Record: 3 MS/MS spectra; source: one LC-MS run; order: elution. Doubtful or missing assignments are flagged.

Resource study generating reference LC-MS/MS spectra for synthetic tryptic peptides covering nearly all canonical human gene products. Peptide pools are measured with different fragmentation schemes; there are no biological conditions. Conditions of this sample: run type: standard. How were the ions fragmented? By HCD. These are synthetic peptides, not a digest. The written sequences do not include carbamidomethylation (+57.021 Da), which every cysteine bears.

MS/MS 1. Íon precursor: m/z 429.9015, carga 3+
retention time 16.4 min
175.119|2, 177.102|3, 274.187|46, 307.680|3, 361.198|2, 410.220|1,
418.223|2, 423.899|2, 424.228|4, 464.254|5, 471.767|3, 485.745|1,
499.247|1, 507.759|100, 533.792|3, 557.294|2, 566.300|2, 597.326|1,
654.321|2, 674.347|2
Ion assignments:
- y1, 175.12
- y2, 274.19
- y6, 674.35
- y8++, 464.25
- b3, 361.20
- b5++, 307.68
- b9++, 507.76
- b10++, 557.29
- y9-NH3++, 533.79
- b5-NH3, 597.33
- b9-NH3++, 499.25
- a2, 177.10
- p-H2O+++, 423.90
- p-NH3+++, 424.23
- PRPSTD internal, 654.32
Likeliest peptide: GFRPRPSTDVR (0.90)
Bond coverage: 4 of 10

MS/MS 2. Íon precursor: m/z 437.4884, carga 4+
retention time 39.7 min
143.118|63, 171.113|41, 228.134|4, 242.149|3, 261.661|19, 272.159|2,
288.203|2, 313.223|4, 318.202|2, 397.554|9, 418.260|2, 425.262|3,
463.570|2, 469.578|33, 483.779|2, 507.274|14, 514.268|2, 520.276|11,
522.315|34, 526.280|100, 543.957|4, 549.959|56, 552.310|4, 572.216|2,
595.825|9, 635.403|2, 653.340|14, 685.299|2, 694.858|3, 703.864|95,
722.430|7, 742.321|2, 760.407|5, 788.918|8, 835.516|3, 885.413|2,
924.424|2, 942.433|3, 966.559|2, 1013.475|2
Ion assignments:
- y2, 288.20
- y3, 425.26
- y4, 522.32
- y4++, 261.66
- y5, 635.40
- y5++, 318.20
- y6, 722.43
- y7, 835.52
- y7++, 418.26
- y8, 966.56
- y8++, 483.78
- y9++, 552.31
- y10++, 595.83
- y10+++, 397.55
- y11++, 653.34
- y12++, 703.86
- y12+++, 469.58
- y13++, 760.41
- y13+++, 507.27
- y14++, 788.92
- y14+++, 526.28
- y15+++, 549.96
- b2, 171.11
- b3, 228.13
- y12-H2O++, 694.86
- a2, 143.12
- AGI internal, 242.15
- GIT internal, 272.16
Likeliest peptide: VAGITDSHMLSLPHLR (0.99)
Bond coverage: 14 of 15

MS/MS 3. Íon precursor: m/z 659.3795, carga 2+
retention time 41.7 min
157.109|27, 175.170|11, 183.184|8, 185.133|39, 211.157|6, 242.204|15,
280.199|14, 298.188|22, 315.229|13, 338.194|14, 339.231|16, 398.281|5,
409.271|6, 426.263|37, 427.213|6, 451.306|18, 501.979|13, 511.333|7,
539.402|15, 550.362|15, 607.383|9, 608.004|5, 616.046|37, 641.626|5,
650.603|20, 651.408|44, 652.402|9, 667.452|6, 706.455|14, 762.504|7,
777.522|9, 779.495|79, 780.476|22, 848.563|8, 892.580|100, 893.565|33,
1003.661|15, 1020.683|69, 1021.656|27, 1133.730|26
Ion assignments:
- y1-H2O, 157.11
Likeliest peptide: SPLQLQTVIYR (0.60)